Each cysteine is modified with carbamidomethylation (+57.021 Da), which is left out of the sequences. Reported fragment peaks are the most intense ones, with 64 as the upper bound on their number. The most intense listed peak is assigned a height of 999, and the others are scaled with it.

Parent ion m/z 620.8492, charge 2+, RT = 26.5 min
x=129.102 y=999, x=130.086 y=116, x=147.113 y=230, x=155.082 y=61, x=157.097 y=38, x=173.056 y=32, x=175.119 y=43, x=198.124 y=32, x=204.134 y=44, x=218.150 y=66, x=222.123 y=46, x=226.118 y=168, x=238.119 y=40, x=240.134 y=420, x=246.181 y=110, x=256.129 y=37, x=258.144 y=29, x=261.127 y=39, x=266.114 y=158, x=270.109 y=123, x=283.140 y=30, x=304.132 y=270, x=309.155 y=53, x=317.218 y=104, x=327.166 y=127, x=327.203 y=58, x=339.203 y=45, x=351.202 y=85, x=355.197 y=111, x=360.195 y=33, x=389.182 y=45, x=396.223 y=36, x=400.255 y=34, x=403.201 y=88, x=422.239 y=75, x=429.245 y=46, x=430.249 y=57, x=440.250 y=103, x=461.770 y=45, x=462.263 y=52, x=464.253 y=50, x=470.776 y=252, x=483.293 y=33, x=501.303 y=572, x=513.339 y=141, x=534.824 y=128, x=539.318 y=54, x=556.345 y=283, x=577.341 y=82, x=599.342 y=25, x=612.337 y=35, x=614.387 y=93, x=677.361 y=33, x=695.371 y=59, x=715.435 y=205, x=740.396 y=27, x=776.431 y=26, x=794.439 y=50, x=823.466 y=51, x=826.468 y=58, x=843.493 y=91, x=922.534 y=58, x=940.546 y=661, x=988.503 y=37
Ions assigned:
  129.10 y1-H2O
  130.09 y1-NH3
  147.11 y1
  173.06 b1
  238.12 int. PSA-H2O
  240.13 int. SAV-H2O
  246.18 y2
  256.13 int. PSA
  258.14 int. SAV
  283.14 b2-H2O
  309.16 int. PQT-H2O
  317.22 y3
  327.17 int. PQT
  355.20 int. PSAV
  440.25 int. PQTL
  461.77 y9-H2O^2+
  462.26 y9-NH3^2+
  470.78 y9^2+
  483.29 y5-H2O
  501.30 y5
  534.82 y10^2+
  612.34 p-NH3^2+
  614.39 y6
  715.44 y7
  740.40 b6
  826.47 y8-NH3
  843.49 y8
  922.53 y9-H2O
  940.55 y9
Best hit: (carb)-EKPQTLPSAVK, probability 99%
Precursor error: +1.2 ppm | Cleavages seen: 9 of 10 | Residues whose order the peaks leave open: P7-S8

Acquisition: Taxon: Homo sapiens. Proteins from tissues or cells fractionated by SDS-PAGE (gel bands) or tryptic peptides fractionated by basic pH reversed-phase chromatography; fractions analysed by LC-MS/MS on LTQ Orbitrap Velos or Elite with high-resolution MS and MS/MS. Recorded for this sample: clinical group: histologically normal; time: adult; material: CD4+ T cells; extract: basic reversed-phase peptide fractionation; method: basic reversed-phase fractionation, LTQ Orbitrap Elite; fraction: 21. The enzyme used for digestion was trypsin. Fragmentation: HCD.